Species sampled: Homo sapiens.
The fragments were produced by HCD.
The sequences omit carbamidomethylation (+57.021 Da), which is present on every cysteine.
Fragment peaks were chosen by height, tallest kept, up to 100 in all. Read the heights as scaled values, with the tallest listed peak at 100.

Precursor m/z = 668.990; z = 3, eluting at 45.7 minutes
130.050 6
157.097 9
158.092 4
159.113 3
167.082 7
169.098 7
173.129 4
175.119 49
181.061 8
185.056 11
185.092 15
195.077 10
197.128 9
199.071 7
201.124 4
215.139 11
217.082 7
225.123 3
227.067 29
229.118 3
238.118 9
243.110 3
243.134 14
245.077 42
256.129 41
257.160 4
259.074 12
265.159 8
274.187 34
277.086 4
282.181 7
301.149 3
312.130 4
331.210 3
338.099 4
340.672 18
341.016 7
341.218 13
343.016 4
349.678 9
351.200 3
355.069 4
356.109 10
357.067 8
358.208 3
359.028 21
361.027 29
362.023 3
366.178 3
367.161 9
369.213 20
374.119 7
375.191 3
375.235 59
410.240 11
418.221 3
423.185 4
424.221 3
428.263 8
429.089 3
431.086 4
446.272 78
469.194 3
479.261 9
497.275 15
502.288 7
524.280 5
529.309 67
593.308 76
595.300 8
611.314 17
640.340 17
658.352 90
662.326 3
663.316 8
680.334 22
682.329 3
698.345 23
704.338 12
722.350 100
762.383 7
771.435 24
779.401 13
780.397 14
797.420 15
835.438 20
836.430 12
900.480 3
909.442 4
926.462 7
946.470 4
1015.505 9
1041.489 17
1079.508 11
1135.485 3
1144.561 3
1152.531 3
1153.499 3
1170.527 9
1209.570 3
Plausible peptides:
#1 SPAIQNSVEDELEM[+15.9949]ATVR (very strong, 99%)
Mods: oxidation on M14; Elemental formula: C82H137N23O33S; Explained intensity: 79%; Protein match: Kv channel-interacting protein 4 (KCNIP4, Q6PIL6); Residues: 50-67; Stretches of unproven order: S1-P2
Peak identities:
m/z 175.119: y1
m/z 274.187: y2
m/z 375.235: y3
m/z 446.272: y4
m/z 593.308: y5
m/z 722.350: y6
m/z 835.438: y7
m/z 418.221: y7 2+
m/z 1079.508: y9
m/z 185.092: b2
m/z 256.129: b3
m/z 369.213: b4
m/z 497.275: b5
m/z 611.314: b6
m/z 698.345: b7
m/z 797.420: b8
m/z 926.462: b9
m/z 1041.489: b10
m/z 1170.527: b11
m/z 158.092: y1-NH3
m/z 257.160: y2-NH3
m/z 358.208: y3-NH3
m/z 428.263: y4-H2O
m/z 529.309: y5-CH4SO
m/z 658.352: y6-CH4SO
m/z 704.338: y6-H2O
m/z 771.435: y7-CH4SO
m/z 900.480: y8-CH4SO
m/z 946.470: y8-H2O
m/z 1015.505: y9-CH4SO
m/z 167.082: b2-H2O
m/z 238.118: b3-H2O
m/z 351.200: b4-H2O
m/z 479.261: b5-H2O
m/z 680.334: b7-H2O
m/z 779.401: b8-H2O
m/z 1153.499: b11-NH3
m/z 157.097: a2
m/z 341.218: a4
m/z 663.316: precursor-NH3 3+
m/z 169.098: int(PA)
m/z 173.129: int(TV-CO)
m/z 201.124: int(TV)
m/z 215.139: int(EL-CO)
m/z 217.082: int(ED-CO)
m/z 225.123: int(EL-H2O)
m/z 227.067: int(ED-H2O)
m/z 229.118: int(VE)
m/z 243.110: int(QN)
m/z 243.134: int(EL)
m/z 245.077: int(ED)
m/z 259.074: int(EM[+15.9949]-H2O)
m/z 277.086: int(EM[+15.9949])
m/z 282.181: int(PAI)
m/z 301.149: int(NSV)
m/z 356.109: int(EDE-H2O)
m/z 374.119: int(EDE)
m/z 410.240: int(PAIQ)
m/z 524.280: int(PAIQN)